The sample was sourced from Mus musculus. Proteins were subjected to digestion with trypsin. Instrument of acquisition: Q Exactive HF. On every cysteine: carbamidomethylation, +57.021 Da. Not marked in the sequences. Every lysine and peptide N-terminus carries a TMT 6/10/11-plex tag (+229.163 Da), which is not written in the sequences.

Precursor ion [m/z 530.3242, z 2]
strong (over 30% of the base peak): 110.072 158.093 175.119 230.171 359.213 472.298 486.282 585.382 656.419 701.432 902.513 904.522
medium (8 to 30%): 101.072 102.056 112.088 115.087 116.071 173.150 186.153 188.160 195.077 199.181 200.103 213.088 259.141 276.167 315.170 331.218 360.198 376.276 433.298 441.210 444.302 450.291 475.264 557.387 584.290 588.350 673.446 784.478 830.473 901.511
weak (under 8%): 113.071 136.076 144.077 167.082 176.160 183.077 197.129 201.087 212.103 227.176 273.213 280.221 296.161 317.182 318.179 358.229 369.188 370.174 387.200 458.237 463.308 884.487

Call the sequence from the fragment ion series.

The 2+ precursor at m/z 530.3242 corresponds to a neutral mass of 1058.634 Da.

In the y series, reading runs from the C-terminus and begins at water plus a proton (19.018):
y1 175.119: +156.101 = R
y2 276.167: +101.048 = T
y4 475.264: +199.097 = a gap that could be A + Q
y5 588.350: +113.086 = L/I
y6 701.432: +113.082 = L/I
End of the y ladder to MH+: 358.21 = E with the terminal +229.16

b series | from N-terminus | start H+ (1.007):
b1 359.213: +358.206 = E with the terminal +229.16
b2 472.298: +113.085 = L/I
b3 585.382: +113.084 = L/I
b4 656.419: +71.037 = A
b5 784.478: +128.059 = Q
Gap from the last b ion to MH+ - H2O: 257.15 = a gap that could be R + T

ELIAQTR, calculated mass 1058.629 Da, is the peptide that was matched. The masses do not tell L from I, so that choice is not read from the ladders.

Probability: 0.98
Marked peaks: 175.119 y1 | 276.167 y2 | 475.264 y4 | 588.350 y5 | 701.432 y6 | 359.213 b1 | 472.298 b2 | 585.382 b3 | 656.419 b4 | 784.478 b5 | 158.093 y1-17 | 259.141 y2-17 | 387.200 y3-17 | 458.237 y4-17 | 331.218 a1 | 444.302 a2 | 557.387 a3 | 199.181 LI-28 internal | 200.103 AQ internal | 227.176 LI internal | 101.072 Q immonium | 102.056 E immonium | 112.088 R-17 immonium | 230.171 whole tag